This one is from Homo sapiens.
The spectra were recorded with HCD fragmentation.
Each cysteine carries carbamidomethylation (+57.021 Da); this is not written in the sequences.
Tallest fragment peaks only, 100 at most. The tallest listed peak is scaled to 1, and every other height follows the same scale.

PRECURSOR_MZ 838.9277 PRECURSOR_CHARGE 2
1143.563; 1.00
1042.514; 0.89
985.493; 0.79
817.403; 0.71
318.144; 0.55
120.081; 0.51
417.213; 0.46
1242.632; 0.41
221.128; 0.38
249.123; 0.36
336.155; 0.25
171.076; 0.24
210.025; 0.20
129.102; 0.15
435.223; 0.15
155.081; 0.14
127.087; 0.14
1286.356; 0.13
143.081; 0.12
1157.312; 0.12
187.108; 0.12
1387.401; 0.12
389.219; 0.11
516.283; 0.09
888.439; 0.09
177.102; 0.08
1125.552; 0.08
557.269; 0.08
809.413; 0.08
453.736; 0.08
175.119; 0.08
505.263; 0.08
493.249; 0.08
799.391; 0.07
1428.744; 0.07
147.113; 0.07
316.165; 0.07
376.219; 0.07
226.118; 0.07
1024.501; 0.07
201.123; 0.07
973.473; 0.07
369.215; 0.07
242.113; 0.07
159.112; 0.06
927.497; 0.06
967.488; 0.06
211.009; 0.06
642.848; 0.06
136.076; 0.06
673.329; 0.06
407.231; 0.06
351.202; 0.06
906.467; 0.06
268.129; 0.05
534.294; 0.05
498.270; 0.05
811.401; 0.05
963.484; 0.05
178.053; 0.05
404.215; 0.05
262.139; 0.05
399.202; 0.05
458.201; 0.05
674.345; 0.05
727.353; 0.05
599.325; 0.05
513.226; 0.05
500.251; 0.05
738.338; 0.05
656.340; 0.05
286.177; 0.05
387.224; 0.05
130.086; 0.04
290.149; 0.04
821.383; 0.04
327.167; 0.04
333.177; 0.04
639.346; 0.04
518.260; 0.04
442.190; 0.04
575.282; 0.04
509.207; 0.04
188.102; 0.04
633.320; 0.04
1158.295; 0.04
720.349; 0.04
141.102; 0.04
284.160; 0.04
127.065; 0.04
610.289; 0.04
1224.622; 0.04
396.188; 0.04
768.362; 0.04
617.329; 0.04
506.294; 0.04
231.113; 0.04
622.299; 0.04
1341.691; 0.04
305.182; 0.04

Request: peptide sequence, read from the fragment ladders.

A precursor at m/z 838.9277 with charge 2+ means a neutral mass of 1675.841 Da.

y series, C-terminal end first, starting from the mass of water plus a proton (19.018):
y1 147.113: +128.095 = K
y3 305.182: +158.069 = possibly A + S, or G + T
y4 376.219: +71.037 = A
y5 505.263: +129.044 = E
y6 633.320: +128.057 = Q
y7 720.349: +87.029 = S
y8 817.403: +97.054 = P
y9 888.439: +71.036 = A
y10 985.493: +97.054 = P
y11 1042.514: +57.021 = G
y12 1143.563: +101.049 = T
y13 1242.632: +99.069 = V
y14 1341.691: +99.059 = V
How far from the last y ion to MH+? 335.16 = a gap (residues unknown)

b series, reading in from the N-terminus, initial value a proton (1.007):
b2 249.123: +248.116 = possibly F + T
b3 336.155: +87.032 = S
b4 435.223: +99.068 = V
b5 534.294: +99.071 = V

Reading, N- to C-terminus: [gap 248.116]SVVTGPAPSQEA[gap 158.069]K (unresolved stretches are given as masses).

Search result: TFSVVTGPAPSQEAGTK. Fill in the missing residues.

TF weighs 248.116, for the gap of 248.116.
GT weighs 158.069, for the gap of 158.069.
Peptide mass: 1675.842 Da (calculated).

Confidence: almost certain, 99%
Annotated peaks:
| m/z | ion |
|---|---|
| 120.081 | imm. F |
| 127.087 | internal GP-CO |
| 129.102 | y1-H2O |
| 130.086 | y1-NH3 |
| 147.113 | y1 |
| 155.081 | internal GP |
| 159.112 | internal SV-CO |
| 187.108 | internal SV |
| 201.123 | internal VT |
| 221.128 | a2 |
| 226.118 | internal GPA |
| 231.113 | b2-H2O |
| 249.123 | b2 |
| 286.177 | internal SVV |
| 305.182 | y3 |
| 318.144 | b3-H2O |
| 327.167 | internal TGPA |
| 336.155 | b3 |
| 376.219 | y4 |
| 387.224 | internal SVVT |
| 407.231 | a4 |
| 417.213 | b4-H2O |
| 435.223 | b4 |
| 442.190 | internal PSQE |
| 493.249 | y10(2+) |
| 505.263 | y5 |
| 506.294 | a5 |
| 513.226 | internal PSQEA |
| 516.283 | b5-H2O |
| 534.294 | b5 |
| 617.329 | b6-H2O |
| 633.320 | y6 |
| 674.345 | b7-H2O |
| 720.349 | y7 |
| 799.391 | y8-H2O |
| 817.403 | y8 |
| 888.439 | y9 |
| 967.488 | y10-H2O |
| 985.493 | y10 |
| 1024.501 | y11-H2O |
| 1042.514 | y11 |
| 1125.552 | y12-H2O |
| 1143.563 | y12 |
| 1224.622 | y13-H2O |
| 1242.632 | y13 |
| 1341.691 | y14 |
| 1428.744 | y15 |